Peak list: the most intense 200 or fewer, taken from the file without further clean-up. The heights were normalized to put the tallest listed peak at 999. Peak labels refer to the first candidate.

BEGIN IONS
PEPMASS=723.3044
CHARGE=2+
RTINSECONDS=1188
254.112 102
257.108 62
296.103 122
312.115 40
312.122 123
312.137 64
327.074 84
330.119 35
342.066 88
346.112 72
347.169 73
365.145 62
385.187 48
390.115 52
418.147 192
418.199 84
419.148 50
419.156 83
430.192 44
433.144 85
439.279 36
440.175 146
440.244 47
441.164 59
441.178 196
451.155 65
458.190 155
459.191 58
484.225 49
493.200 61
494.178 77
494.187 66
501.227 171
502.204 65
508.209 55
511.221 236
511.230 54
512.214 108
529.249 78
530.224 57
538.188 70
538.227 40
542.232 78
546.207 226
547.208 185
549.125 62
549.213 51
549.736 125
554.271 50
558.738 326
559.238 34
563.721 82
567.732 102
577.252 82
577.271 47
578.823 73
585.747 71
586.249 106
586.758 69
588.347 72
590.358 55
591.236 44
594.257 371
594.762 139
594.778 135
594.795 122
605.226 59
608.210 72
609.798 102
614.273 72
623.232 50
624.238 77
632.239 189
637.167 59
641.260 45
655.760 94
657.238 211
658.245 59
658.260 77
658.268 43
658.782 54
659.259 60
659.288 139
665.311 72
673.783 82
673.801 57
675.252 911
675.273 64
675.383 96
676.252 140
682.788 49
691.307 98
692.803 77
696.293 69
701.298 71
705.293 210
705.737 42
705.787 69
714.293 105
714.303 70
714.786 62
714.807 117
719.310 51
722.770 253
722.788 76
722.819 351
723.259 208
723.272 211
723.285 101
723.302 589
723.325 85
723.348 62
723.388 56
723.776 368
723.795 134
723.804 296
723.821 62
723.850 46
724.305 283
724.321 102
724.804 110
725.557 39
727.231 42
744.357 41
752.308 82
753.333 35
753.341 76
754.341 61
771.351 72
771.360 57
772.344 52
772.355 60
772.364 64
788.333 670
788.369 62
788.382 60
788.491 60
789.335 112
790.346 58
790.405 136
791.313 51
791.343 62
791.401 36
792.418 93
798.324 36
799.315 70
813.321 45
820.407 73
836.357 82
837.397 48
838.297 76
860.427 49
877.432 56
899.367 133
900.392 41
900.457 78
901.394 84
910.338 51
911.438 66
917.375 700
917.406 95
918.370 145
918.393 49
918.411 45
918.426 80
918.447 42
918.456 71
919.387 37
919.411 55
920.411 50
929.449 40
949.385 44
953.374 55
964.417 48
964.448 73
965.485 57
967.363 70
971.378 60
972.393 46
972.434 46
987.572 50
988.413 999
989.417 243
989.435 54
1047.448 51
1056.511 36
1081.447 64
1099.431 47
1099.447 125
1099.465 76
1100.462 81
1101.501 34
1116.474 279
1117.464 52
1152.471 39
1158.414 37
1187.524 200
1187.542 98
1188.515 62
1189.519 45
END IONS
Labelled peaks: 988.413 (y_7), 675.252 (y_4), 917.375 (y_6), 788.333 (y_5), 723.302 (precursor^2), 594.257 (y_9^2), 558.738 (y_8^2), 1116.474 (y_8), 989.417 (y_7 13C), 511.221 (b_5-H2O), 546.207 (y_3), 657.238 (y_4-H2O), 418.147 (y_2), 458.190 (b_4), 440.175 (b_4-H2O), 676.252 (y_4 13C), 594.762 (y_9^2 13C), 899.367 (y_6-H2O), 549.736 (y_8-H2O^2), 1099.447 (y_8-NH3), 312.122 (b_3-H2O), 714.293 (precursor-H2O^2), 658.260 (b_6), 753.341 (b_7-H2O), 771.351 (b_7), 585.747 (y_9-NH3^2), 754.341 (b_7-H2O 13C), 659.259 (b_6 13C), 772.355 (b_7 13C), 971.378 (y_7-NH3), 441.164 (b_4-NH3), 658.245 (y_4-H2O 13C), 459.191 (b_4 13C), 658.782 (y_10^2), 419.148 (y_2 13C), 430.192 (a_4), 900.392 (b_8), 559.238 (y_8^2 13C)
What it could be:
1. EEAQAEIEQY(ph)R, high, 99%
Cleavages seen: 9 of 10 | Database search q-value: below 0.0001 | Source protein: V-type proton ATPase subunit G 1 (ATP6V1G1, O75348) | Protein positions: 38-48 | Species: Homo sapiens | Precursor neutral mass: 1444.594 Da

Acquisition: Source organism: Homo sapiens. Conditions of this sample: strain: HEK293T; material: cell lysate; extract: TiO2 phosphopeptide enrichment. The proteins were cleaved with trypsin.